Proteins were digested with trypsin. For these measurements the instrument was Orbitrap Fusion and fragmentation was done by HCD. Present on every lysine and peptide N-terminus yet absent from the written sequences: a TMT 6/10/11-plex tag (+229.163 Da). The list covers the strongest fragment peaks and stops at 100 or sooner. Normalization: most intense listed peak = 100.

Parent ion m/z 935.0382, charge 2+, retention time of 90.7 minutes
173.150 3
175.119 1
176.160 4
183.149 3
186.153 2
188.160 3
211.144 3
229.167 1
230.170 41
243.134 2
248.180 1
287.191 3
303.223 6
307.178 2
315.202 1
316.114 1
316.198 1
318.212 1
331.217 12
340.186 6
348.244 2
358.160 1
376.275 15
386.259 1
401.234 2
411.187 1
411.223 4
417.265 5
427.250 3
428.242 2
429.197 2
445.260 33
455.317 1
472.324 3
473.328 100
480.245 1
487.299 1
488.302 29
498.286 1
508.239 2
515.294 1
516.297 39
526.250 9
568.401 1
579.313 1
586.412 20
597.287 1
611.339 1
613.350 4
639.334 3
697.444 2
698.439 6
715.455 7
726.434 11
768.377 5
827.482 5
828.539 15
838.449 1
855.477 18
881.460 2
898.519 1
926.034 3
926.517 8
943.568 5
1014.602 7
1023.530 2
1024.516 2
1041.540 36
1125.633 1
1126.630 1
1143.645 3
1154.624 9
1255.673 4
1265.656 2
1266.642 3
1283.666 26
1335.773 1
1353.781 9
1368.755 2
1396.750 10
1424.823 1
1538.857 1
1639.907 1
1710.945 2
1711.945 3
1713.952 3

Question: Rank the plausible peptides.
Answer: TNAPLEADLELPK
Confidence in the match: 99%
Could also be: none

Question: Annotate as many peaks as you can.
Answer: [(183.15, "internal-PL-CO"), (211.14, "internal-PL"), (230.17, "cleaved tag"), (243.13, "internal-LE"), (303.22, "a1"), (316.11, "internal-EAD"), (331.22, "b1"), (340.19, "internal-PLE"), (358.16, "internal-DLE"), (376.28, "y1"), (411.22, "internal-APLE"), (417.27, "a2"), (427.25, "b2-H2O"), (429.20, "internal-LEAD"), (445.26, "b2"), (455.32, "y2-H2O"), (473.33, "y2"), (488.30, "a3"), (498.29, "b3-H2O"), (516.30, "b3"), (526.25, "internal-PLEAD"), (568.40, "y3-H2O"), (586.41, "y3"), (613.35, "b4"), (639.33, "internal-PLEADL"), (697.44, "y4-H2O"), (698.44, "a5"), (715.46, "y4"), (726.43, "b5"), (827.48, "a6"), (828.54, "y5"), (838.45, "b6-NH3"), (855.48, "b6"), (898.52, "a7"), (926.03, "precursor-H2O^2"), (926.52, "b7"), (943.57, "y6"), (1014.60, "y7"), (1023.53, "b8-H2O"), (1024.52, "b8-NH3"), (1041.54, "b8"), (1125.63, "y8-H2O"), (1126.63, "a9"), (1143.65, "y8"), (1154.62, "b9"), (1255.67, "a10"), (1265.66, "b10-H2O"), (1266.64, "b10-NH3"), (1283.67, "b10"), (1335.77, "y10-H2O"), (1353.78, "y10"), (1368.76, "a11"), (1396.75, "b11"), (1424.82, "y11"), (1538.86, "y12")]

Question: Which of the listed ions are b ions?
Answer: b1, b2, b3, b4, b5, b6, b7, b8, b9, b10 and b11.

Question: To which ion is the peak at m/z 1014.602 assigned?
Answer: mz=1014.602; ion=y7; description=the last 7 residues (ADLELPK), charge 1+

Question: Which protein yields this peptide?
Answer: Laminin subunit alpha (LanA, Q00174), residues 2984 to 2996 (shared; other genes: 1).